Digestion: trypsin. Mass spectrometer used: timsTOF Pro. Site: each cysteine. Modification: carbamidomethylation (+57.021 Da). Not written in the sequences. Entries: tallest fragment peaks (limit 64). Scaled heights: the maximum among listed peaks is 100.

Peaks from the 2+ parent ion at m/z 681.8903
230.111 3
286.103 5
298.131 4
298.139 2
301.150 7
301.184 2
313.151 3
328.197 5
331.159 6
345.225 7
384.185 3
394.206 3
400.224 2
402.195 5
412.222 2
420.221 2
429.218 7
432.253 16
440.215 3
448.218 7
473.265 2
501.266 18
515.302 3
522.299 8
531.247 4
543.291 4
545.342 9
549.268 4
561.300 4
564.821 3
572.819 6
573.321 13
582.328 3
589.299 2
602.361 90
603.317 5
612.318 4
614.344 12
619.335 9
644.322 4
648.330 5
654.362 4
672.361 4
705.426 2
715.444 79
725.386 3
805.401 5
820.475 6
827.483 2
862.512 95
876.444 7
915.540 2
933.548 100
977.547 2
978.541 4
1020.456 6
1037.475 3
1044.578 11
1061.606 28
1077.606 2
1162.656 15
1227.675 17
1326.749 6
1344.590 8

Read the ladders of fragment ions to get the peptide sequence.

With m/z 681.8903 and charge 2+, the precursor has a neutral mass of 1361.766 Da.

With water plus a proton (19.018) as the starting point, the y ladder from the C-terminus reads:
y ion 345.225: +326.207 = unidentified residues
y ion 432.253: +87.028 = S
y ion 545.342: +113.089 = L/I
y ion 602.361: +57.019 = G
y ion 715.444: +113.083 = L/I
y ion 862.512: +147.068 = F
y ion 933.548: +71.036 = A
y ion 1061.606: +128.058 = Q
y ion 1162.656: +101.050 = T
Step from the last y ion to MH+: 200.12 = perhaps L/I + S, or T + V (order unknown)

b ladder from the N-terminus, baseline proton = 1.007:
b ion 501.266: +500.259 = unidentified residues
b ion 648.330: +147.064 = F

Partial sequence: <gap 200.12>TQAFLGLS<gap 326.207>. L stands for leucine or isoleucine, which have the same mass.

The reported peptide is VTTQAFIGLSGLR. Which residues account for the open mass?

VT accounts for the 200.12 gap (calc. 200.116).
GLR accounts for the 326.207 gap (calc. 326.207).
The peptide's calculated mass is 1361.767 Da.

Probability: 0.99
Annotation: 933.548 is y9, 862.512 is y8, 602.361 is y6, 715.444 is y7, 1061.606 is y10, 501.266 is b5, 432.253 is y4, 1162.656 is y11, 573.321 is y11-NH3 2+, 1044.578 is y10-NH3, 545.342 is y5, 522.299 is y10-H2O 2+, 301.150 is TQA internal, 448.218 is TQAF internal, 345.225 is y3, 331.159 is TTQ internal, 328.197 is y3-NH3, 648.330 is b6, 402.195 is TTQA internal, 313.151 is TTQ-H2O internal, 230.111 is TQ internal, 915.540 is y9-H2O, 412.222 is b4-H2O